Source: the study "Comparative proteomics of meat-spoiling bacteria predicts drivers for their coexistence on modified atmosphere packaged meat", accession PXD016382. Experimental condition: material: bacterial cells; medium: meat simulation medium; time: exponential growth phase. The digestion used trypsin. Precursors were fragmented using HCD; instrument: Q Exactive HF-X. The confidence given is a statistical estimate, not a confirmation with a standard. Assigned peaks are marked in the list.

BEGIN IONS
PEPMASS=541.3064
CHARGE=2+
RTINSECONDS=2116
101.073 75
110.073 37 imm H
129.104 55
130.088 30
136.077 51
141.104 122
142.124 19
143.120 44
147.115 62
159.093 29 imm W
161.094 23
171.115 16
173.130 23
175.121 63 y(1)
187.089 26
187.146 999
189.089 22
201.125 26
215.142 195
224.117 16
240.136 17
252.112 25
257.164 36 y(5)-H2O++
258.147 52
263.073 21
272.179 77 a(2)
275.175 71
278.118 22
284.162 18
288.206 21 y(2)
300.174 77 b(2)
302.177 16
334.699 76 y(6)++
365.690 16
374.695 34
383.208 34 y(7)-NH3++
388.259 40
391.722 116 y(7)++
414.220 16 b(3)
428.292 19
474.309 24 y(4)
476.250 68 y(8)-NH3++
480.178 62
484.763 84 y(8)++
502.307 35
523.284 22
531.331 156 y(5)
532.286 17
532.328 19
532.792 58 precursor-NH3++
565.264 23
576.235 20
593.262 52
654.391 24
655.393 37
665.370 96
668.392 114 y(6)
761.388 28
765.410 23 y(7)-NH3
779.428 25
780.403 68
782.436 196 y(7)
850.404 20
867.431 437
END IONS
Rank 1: LWNHGSVIR (confident)
Mods: none; Molecular formula: C49H76N16O12; Explained intensity: 29%; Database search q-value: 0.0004; Protein's organism: Leuconostoc gelidum; Order taken from the database: S6-V7